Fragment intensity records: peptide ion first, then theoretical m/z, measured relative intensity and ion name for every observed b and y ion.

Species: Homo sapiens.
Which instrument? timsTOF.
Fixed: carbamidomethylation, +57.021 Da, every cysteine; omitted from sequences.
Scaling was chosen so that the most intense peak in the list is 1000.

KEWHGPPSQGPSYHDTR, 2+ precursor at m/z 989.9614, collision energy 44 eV
581.2831: 1000 "b4+"; 638.3045: 688 "b5+"; 932.4221: 604 "y8+"; 1341.6182: 198 "y12+"; 1398.6396: 969 "y13+"

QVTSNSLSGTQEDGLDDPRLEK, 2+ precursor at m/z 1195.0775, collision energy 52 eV
530.2569: 448 "b5+"; 642.3933: 1000 "y5+"; 757.4203: 552 "y6+"; 817.4050: 388 "b8+"; 872.4472: 273 "y7+"; 985.5313: 212 "y8+"; 1042.5527: 333 "y9+"; 1157.5797: 430 "y10+";
1286.6223: 418 "y11+"

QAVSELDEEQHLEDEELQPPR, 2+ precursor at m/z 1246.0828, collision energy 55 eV
369.2245: 444 "y3+"; 515.2460: 1000 "b5+"; 610.3671: 414 "y5+"; 739.4097: 202 "y6+"; 868.4523: 737 "y7+"

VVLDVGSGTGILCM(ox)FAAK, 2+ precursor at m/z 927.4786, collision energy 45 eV
199.1441: 1000 "b2+"; 427.2551: 533 "b4+"; 436.2554: 525 "y4+"; 526.3235: 550 "b5+"; 583.3450: 383 "b6+"; 743.3215: 858 "y6+"; 856.4056: 700 "y7+"; 969.4896: 417 "y8+";
1026.5111: 283 "y9+"; 1127.5587: 717 "y10+"; 1271.6123: 450 "y12+"; 1328.6337: 483 "y13+"; 1655.8131: 725 "y16+"

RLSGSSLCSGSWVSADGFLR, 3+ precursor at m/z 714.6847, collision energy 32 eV
351.2007: 550 "b7++"; 414.2459: 253 "b4+"; 431.2160: 305 "b8++"; 474.7320: 205 "b9++"; 492.2929: 321 "y4+"; 503.2427: 446 "b10++"; 525.7720: 482 "y9++"; 546.7587: 257 "b11++";
588.3100: 321 "b6+"; 607.3198: 430 "y5+"; 639.7984: 414 "b12++"; 678.3569: 253 "y6+"; 689.3326: 92 "b13++"; 701.3940: 1000 "b7+"; 732.8486: 249 "b14++"; 765.3890: 321 "y7+";
854.3914: 297 "b17++"; 861.4247: 197 "b8+"; 864.4574: 169 "y8+"; 948.4567: 213 "b9+"; 1005.4782: 221 "b10+"; 1050.5367: 646 "y9+"; 1092.5103: 313 "b11+"; 1194.5902: 40 "y11+";
1278.5896: 161 "b12+"

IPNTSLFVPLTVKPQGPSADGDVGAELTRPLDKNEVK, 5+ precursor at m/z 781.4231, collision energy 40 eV
426.2347: 274 "b4+"; 513.2667: 413 "b5+"; 549.8170: 391 "y9++"; 600.3408: 648 "y10++"; 617.3617: 480 "y5+"; 626.3508: 357 "b6+"; 656.8828: 480 "y11++"; 732.3887: 106 "y6+";
773.4192: 151 "b7+"; 785.4334: 1000 "y14++"; 872.4876: 302 "b8+"; 892.4811: 207 "y16++"; 920.9918: 268 "y17++"; 1106.0662: 643 "y21++"; 1118.0864: 313 "b22++"; 1134.5769: 620 "y22++";
1199.6743: 156 "y10+"; 1247.1326: 207 "y24++"

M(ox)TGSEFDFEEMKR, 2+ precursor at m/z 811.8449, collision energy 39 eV
249.0904: 194 "b2+"; 303.2139: 381 "y2+"; 306.1118: 360 "b3+"; 393.1439: 540 "b4+"; 434.2544: 676 "y3+"; 522.1865: 619 "b5+"; 563.2970: 381 "y4+"; 669.2549: 518 "b6+";
692.3396: 626 "y5+"; 784.2818: 194 "b7+"; 839.4080: 1000 "y6+"; 954.4349: 439 "y7+"; 1060.3928: 655 "b9+"; 1101.5034: 518 "y8+"; 1317.5780: 187 "y10+"; 1320.4758: 381 "b11+";
1374.5995: 302 "y11+"

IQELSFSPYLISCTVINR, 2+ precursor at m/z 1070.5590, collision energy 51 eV
242.1499: 827 "b2+"; 371.1925: 1000 "b3+"; 402.2459: 926 "y3+"; 484.2766: 815 "b4+"; 501.3144: 580 "y4+"; 571.3086: 741 "b5+"; 602.3621: 593 "y5+"; 718.3770: 914 "b6+";
762.3927: 926 "y6+"; 805.4091: 839 "b7+"; 849.4247: 753 "y7+"; 962.5088: 531 "y8+"; 1075.5929: 321 "y9+"; 1335.7090: 481 "y11+"; 1422.7410: 605 "y12+"